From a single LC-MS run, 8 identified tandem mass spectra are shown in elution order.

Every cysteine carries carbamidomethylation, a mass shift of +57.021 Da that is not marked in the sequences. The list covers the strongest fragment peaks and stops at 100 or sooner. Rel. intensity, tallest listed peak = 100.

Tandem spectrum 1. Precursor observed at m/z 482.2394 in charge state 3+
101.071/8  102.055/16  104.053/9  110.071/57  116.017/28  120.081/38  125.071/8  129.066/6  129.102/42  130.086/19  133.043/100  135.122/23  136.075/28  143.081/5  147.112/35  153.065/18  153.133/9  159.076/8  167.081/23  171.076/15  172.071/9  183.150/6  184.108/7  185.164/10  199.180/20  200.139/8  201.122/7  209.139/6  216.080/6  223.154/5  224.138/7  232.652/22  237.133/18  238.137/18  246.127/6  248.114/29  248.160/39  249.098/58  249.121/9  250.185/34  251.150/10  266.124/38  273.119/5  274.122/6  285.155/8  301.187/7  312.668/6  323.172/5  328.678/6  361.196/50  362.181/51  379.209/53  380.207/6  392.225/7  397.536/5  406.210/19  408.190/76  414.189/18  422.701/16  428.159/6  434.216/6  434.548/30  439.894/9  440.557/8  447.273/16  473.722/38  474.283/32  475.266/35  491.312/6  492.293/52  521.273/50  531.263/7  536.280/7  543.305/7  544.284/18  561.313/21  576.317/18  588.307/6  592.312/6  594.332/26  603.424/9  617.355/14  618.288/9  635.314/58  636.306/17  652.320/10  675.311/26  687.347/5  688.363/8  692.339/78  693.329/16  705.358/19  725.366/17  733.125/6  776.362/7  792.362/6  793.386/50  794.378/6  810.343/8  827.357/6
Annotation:
147.112	y1
248.160	y2
408.190	y3
521.273	y4
635.314	y5
692.339	y6
793.386	y7
266.124	b2
379.209	b3
492.293	b4
652.320	b5
129.102	y1-H2O
130.086	y1-NH3
618.288	y5-NH3
675.311	y6-NH3
776.362	y7-NH3
248.114	b2-H2O
249.098	b2-NH3
361.196	b3-H2O
362.181	b3-NH3
474.283	b4-H2O
475.266	b4-NH3
238.137	b4-NH3^2
101.071	a1
159.076	internal TG
172.071	internal GN
223.154	internal HI-CO
246.127	internal LC-CO
251.150	internal HI
273.119	internal TGN
274.122	internal LC
285.155	internal GNL
110.071	immonium H
133.043	immonium C(cam)
Interpretation: QHILCTGNLCTK (prob. 99%)
Molecular formula: C59H101N19O19S2
Precursor mass error: +0.1 ppm
Protein's organism: Homo sapiens

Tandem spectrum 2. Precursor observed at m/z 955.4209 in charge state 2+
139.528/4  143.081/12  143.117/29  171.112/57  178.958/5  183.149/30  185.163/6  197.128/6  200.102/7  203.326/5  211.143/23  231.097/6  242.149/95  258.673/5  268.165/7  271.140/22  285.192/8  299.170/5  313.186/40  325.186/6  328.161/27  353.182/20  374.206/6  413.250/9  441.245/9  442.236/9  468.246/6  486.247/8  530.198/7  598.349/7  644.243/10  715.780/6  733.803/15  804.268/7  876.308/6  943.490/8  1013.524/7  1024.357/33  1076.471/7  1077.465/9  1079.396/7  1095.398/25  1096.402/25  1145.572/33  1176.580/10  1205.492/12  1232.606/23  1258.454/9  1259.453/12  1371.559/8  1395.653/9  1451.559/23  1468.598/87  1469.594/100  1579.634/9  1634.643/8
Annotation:
530.198	y4
644.243	y5
804.268	y6
1024.357	y8
1095.398	y9
1258.454	y10
1371.559	y11
1468.598	y12
171.112	b2
242.149	b3
313.186	b4
441.245	b5
1451.559	y12-NH3
1579.634	y13-NH3
143.117	a2
285.192	a4
413.250	a5
143.081	internal AA
183.149	internal PL-CO
200.102	internal AQ
211.143	internal PL
271.140	internal AAQ
374.206	internal PLY
1096.402	y9 iso1
1259.453	y10 iso1
1469.594	y12 iso1
Interpretation: GIAAQPLYAGYCNHENM picked at isotope +1 (prob. 90%)
Molecular formula: C82H121N23O26S2
Protein's organism: Homo sapiens

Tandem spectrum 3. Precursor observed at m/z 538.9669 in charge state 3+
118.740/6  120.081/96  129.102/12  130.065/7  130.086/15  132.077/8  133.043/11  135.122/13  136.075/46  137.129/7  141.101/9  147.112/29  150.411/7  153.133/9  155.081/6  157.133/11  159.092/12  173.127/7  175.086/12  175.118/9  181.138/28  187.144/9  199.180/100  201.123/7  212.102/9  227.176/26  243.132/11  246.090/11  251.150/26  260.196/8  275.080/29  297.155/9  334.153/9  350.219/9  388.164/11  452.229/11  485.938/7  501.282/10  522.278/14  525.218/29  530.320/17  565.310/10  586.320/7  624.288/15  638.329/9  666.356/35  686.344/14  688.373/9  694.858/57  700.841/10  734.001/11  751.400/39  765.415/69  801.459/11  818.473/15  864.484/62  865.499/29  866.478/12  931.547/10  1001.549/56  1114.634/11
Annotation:
175.118	y1
452.229	y3
565.310	y4
666.356	y5
765.415	y6
864.484	y7
1001.549	y8
501.282	y8^2
1114.634	y9
694.858	y11^2
227.176	b2
751.400	b6
686.344	y11-NH3^2
199.180	a2
173.127	internal VT-CO
201.123	internal VT
251.150	internal LH
275.080	internal NC
350.219	internal LHV
388.164	internal LNC
133.043	immonium C(cam)
136.075	immonium Y
Interpretation: LLNCLHVVTLYNR (prob. 99%)
Molecular formula: C72H119N21O19S
Precursor mass error: +4.8 ppm
Protein's organism: Homo sapiens

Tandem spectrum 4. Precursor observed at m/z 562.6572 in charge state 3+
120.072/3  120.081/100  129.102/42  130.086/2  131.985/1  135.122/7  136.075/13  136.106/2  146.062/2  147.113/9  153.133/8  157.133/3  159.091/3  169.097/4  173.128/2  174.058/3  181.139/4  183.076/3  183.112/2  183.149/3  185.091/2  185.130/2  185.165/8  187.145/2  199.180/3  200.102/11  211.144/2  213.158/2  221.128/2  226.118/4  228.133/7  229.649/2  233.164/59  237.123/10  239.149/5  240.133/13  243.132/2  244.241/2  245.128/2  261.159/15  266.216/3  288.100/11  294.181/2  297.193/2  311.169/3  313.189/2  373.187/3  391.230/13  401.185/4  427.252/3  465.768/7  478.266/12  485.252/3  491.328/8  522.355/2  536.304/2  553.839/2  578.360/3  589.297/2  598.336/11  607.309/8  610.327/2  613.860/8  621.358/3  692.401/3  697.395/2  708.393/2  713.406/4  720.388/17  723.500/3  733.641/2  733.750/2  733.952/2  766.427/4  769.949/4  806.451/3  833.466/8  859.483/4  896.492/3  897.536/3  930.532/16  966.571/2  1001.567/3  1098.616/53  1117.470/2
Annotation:
147.113	y1
294.181	y2
391.230	y3
478.266	y4
607.309	y5
720.388	y6
833.466	y7
930.532	y8
465.768	y8^2
1001.567	y9
1098.616	y10
613.860	y11^2
713.406	y13^2
769.949	y14^2
261.159	b2
427.252	b8^2
966.571	b9
129.102	y1-H2O
130.086	y1-NH3
589.297	y5-H2O
233.164	a2
157.133	internal LA-CO
169.097	internal PA
183.149	internal PL-CO
185.091	internal SP
185.130	internal LA
200.102	internal AQ
211.144	internal PL
243.132	internal LE
245.128	internal PF
297.193	internal KPA
313.189	internal LAQ
621.358	internal PAPLLE
120.081	immonium F
Interpretation: FLAQKPAPLLESPFK (prob. 99%)
Molecular formula: C82H128N18O20
Precursor mass error: -3.2 ppm
Protein's organism: Homo sapiens

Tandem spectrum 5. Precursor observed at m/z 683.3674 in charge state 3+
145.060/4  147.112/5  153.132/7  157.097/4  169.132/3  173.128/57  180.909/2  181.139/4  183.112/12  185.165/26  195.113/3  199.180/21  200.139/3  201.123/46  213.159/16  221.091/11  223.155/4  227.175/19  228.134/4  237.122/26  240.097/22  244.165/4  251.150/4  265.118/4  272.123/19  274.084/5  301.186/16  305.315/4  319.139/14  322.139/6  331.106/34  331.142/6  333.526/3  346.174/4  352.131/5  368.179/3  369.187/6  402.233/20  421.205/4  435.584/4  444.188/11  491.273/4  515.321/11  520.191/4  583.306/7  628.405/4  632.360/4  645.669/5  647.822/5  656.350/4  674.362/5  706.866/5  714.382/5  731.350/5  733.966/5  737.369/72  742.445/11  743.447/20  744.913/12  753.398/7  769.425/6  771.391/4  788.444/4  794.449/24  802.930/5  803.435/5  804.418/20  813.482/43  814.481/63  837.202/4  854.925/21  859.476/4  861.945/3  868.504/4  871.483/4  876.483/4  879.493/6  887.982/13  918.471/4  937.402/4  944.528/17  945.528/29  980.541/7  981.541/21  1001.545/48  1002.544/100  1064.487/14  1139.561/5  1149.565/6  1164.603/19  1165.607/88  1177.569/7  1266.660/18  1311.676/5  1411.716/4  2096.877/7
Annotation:
147.112	y1
244.165	y2
301.186	y3
402.233	y4
515.321	y5
628.405	y6
742.445	y7
813.482	y8
944.528	y9
1001.545	y10
1164.603	y11
251.150	b2-H2O
Interpretation: [Carbamyl]-KPMGKVVTYGMANLLTGPK (prob. 98%)
Molecular formula: C91H154N24O25S2
Precursor mass error: -7.5 ppm
Protein's organism: Homo sapiens

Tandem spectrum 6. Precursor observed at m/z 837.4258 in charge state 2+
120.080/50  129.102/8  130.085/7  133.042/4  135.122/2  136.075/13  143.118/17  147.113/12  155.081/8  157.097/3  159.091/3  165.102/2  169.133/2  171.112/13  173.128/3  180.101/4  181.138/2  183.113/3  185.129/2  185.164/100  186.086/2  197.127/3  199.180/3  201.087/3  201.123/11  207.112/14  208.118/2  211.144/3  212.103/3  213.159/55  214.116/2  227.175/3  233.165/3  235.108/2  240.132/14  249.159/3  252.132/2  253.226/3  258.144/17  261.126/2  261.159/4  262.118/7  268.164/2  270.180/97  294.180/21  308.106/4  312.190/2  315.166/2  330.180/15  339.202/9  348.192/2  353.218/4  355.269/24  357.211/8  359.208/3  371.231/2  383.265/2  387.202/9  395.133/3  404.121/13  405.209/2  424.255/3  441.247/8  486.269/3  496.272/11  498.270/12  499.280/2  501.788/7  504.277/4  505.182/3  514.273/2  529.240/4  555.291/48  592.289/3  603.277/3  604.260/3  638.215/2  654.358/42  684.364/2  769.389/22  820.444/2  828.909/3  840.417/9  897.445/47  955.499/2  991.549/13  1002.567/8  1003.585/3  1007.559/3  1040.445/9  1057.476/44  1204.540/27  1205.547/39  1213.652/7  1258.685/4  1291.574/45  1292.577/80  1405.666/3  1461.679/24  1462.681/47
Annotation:
147.113	y1
294.180	y2
441.247	y3
498.270	y4
555.291	y5
654.358	y6
769.389	y7
840.417	y8
897.445	y9
1057.476	y10
529.240	y10^2
1204.540	y11
1291.574	y12
1461.679	y14
213.159	b2
270.180	b3
383.265	b4
129.102	y1-H2O
130.085	y1-NH3
1040.445	y10-NH3
185.164	a2
355.269	a4
828.909	prec-NH3^2
143.118	internal GL-CO
157.097	internal VG
171.112	internal GL
173.128	internal LS-CO
183.113	internal LS-H2O
201.123	internal LS
207.112	internal SF-CO
214.116	internal VGG
235.108	internal SF
240.132	internal GLS-H2O
258.144	internal GLS
262.118	internal GGF
308.106	internal FC
330.180	internal LSF-H2O
348.192	internal LSF
357.211	internal VGLS
404.121	internal CGAD
405.209	internal GLSF
120.080	immonium F
133.042	immonium C(cam)
208.118	internal SF-CO iso1
1205.547	y11 iso1
Interpretation: LVGLSFCGADVGGFFK (prob. 99%)
Molecular formula: C78H116N18O21S
Precursor mass error: +5.2 ppm
Protein's organism: Homo sapiens

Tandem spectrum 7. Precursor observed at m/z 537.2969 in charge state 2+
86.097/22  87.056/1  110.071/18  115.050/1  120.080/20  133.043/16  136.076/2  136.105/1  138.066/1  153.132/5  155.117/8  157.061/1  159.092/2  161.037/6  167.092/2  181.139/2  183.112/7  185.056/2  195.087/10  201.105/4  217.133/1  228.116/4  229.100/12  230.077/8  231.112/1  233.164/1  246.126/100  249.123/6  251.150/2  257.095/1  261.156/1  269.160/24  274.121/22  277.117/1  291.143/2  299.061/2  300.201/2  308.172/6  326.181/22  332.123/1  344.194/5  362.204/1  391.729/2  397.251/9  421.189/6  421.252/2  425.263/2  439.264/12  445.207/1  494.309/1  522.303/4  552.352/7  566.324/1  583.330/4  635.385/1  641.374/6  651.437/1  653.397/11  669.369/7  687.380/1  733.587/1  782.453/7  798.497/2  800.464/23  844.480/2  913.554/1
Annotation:
269.160	y2
326.181	y3
439.264	y4
552.352	y5
653.397	y6
800.464	y7
913.554	y8
274.121	b2
421.189	b3
251.150	y2-H2O
308.172	y3-H2O
421.252	y4-H2O
635.385	y6-H2O
782.453	y7-H2O
391.729	y7-H2O^2
133.043	a1
246.126	a2
167.092	internal GH-CO
195.087	internal GH
231.112	internal FT-H2O
249.123	internal FT
344.194	internal LFT-H2O
362.204	internal LFT
86.097	immonium L/I
110.071	immonium H
120.080	immonium F
Interpretation: CLFTLLGHL (prob. 99%)
Molecular formula: C50H80N12O12S
Precursor mass error: +4.9 ppm
Protein's organism: Homo sapiens

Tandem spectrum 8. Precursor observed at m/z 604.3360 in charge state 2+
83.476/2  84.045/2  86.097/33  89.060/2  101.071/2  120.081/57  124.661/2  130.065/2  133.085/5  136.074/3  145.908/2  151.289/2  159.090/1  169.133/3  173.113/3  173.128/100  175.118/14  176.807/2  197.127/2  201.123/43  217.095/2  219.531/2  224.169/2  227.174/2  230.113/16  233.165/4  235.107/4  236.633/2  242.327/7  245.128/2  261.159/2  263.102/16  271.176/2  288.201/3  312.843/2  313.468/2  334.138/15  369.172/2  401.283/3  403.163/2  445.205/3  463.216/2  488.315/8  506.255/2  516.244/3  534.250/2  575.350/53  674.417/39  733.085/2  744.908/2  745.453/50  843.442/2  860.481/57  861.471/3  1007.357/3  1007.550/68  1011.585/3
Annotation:
175.118	y1
288.201	y2
401.283	y3
488.315	y4
575.350	y5
674.417	y6
745.453	y7
860.481	y8
1007.550	y9
201.123	b2
463.216	b4
534.250	b5
271.176	y2-NH3
445.205	b4-H2O
516.244	b5-H2O
173.128	a2
506.255	a5
227.174	internal LI
233.165	internal LF-CO
235.107	internal FD-CO
261.159	internal LF
263.102	internal FD
334.138	internal FDA
86.097	immonium L/I
120.081	immonium F
Interpretation: SLFDAVSSLIR (prob. 99%)
Molecular formula: C54H90N14O17
Precursor mass error: -2.8 ppm
Protein's organism: Homo sapiens

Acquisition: Biological source: Homo sapiens. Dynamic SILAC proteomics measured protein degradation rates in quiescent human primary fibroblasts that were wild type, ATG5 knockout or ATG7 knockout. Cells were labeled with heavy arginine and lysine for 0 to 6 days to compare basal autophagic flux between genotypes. Sample conditions: strain: HCA2-hTert; material: primary fibroblasts; genotype: ATG7 knockout; treatment: heavy SILAC labeling (13C6 Arg, 13C6 Lys); time: 4 days of labeling; medium: SILAC MEM with 15% dialyzed FBS; setting: confluent quiescent culture. Fragmentation was carried out by HCD.